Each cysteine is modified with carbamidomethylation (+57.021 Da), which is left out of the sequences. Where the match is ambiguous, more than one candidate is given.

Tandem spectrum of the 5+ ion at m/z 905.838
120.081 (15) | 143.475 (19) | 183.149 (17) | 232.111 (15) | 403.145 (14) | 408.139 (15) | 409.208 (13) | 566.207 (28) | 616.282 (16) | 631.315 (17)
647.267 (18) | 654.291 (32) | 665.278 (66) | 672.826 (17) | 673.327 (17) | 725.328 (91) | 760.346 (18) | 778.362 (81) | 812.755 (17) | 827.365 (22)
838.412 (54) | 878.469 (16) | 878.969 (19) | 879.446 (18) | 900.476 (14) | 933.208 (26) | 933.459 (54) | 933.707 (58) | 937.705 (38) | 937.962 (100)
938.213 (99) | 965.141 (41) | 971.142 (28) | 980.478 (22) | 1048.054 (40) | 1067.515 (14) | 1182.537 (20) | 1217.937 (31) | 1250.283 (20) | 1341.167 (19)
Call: ASDEYVLPPLEANDLDEHLIGKLPIEPNEMDQTLANMFDK
Probability: 90%
Explained intensity: 39%; Measured neutral mass: 4524.154 Da; Order not shown by the fragments: A1-E4, P8-E26, P27-M30, Q32-T33, N36-M37, F38-K40
Ion assignments:
409.208	y3+
654.291	y5+
725.328	y6+
838.412	y7+
1067.515	y9+
1182.537	y10+
827.365	y14++
403.145	b4+
566.207	b5+
665.278	b6+
778.362	b7+
647.267	b6-H2O+
760.346	b7-H2O+
408.139	int(DEY)
120.081	immonium F

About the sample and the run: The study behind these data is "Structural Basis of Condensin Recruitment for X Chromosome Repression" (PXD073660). Sample: Caenorhabditis elegans. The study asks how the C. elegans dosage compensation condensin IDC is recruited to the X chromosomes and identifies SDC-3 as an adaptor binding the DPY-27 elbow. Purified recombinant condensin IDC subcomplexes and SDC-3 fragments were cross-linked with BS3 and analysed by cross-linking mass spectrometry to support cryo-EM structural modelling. The peptides come from proteins digested with trypsin. Data acquired on Orbitrap Ascend.